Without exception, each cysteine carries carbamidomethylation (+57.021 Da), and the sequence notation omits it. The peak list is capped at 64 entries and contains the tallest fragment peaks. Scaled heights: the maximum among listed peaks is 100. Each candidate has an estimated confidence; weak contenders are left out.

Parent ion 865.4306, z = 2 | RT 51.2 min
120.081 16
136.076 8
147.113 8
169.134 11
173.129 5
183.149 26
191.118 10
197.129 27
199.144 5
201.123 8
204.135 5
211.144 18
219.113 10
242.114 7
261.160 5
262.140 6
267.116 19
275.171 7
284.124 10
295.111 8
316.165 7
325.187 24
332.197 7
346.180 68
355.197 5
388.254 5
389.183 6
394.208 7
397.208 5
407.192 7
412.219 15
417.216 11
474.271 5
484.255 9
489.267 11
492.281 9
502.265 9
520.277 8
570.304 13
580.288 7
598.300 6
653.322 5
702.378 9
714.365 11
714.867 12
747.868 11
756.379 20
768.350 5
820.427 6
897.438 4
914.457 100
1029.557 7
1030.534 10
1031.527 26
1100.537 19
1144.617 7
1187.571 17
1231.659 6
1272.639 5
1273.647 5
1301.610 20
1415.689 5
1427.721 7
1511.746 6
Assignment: FAPLNSWPDNVNLDK
Est. probability: 99%
PTMs: none; Elemental formula: C79H116N20O24; Calculated monoisotopic mass: 1728.8471 Da; Precursor mass error: -0.3 ppm; Bond coverage: 10 of 14; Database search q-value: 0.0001; Source protein: Catalase-peroxidase (katG, P73911); Position in protein: 144-158; Neutral mass: 1728.847 Da
What each peak is: 120.08 -> F immonium; 147.11 -> y1; 191.12 -> a2; 219.11 -> b2; 262.14 -> y2; 316.17 -> b3; 325.19 -> int PLN; 412.22 -> int PLNS; 489.27 -> y4; 598.30 -> int PLNSW; 653.32 -> int PDNVNL; 702.38 -> y6; 747.87 -> y13-17^2+; 756.38 -> y13^2+; 897.44 -> y8-17; 914.46 -> y8; 1100.54 -> y9; 1187.57 -> y10; 1301.61 -> y11; 1511.75 -> y13
Probably co-isolated: MYYDQDANLDLLAGK [z=2] - 204.14 -> y2; 275.17 -> y3; 295.11 -> b2; 388.25 -> y4; 1029.56 -> y10; 1272.64 -> y12

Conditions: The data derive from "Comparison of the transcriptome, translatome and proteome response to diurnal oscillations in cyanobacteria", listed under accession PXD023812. The sample comes from Synechocystis sp. PCC 6803 substr. GT-I. Sample details: strain: PCC 6803 substrain GT-I; material: cells; medium: BG-11; setting: turbidostat photobioreactor, artificial day-night light regime, 7% CO2. The peptides result from digestion with trypsin. The fragmentation method was HCD, and the measurements were made on Q Exactive HF.